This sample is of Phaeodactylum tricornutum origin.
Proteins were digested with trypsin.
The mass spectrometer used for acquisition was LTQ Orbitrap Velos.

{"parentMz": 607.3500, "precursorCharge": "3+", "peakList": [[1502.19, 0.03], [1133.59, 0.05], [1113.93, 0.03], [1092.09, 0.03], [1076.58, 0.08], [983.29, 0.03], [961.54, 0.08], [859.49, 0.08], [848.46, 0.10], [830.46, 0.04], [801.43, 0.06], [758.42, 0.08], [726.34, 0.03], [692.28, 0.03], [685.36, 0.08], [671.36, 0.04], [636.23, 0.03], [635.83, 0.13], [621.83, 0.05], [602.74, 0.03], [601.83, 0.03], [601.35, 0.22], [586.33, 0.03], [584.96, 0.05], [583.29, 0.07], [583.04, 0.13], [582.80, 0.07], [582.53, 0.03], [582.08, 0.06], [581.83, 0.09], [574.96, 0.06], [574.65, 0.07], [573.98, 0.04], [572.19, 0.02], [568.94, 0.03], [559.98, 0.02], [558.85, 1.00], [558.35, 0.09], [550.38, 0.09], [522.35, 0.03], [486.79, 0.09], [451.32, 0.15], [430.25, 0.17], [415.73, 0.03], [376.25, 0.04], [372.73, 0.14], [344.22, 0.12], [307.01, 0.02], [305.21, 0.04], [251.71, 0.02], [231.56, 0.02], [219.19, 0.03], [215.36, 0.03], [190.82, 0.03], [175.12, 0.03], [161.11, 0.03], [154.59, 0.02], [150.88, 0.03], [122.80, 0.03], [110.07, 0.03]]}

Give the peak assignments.
601.35 is parent-H2O+++, 430.25 is y5++, 451.32 is y1+, 372.73 is y4++, 635.83 is b9++, 344.22 is y3++, 848.46 is b5+, 550.38 is y2+, 486.79 is y6++, 961.54 is b6+, 685.36 is b10++, 859.49 is y5+, 1076.58 is b7+, 1133.59 is b8+, 376.25 is b1+, 830.46 is b5-H2O+, 305.21 is cleaved tag, 110.07 is imm(H), 601.83 is y8++

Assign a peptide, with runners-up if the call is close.
(+304.21)-ALETELN(+0.98)GHVK(+304.21)
Estimated confidence: near certain

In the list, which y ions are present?
y1, y2, y3, y4, y5, y6 and y8.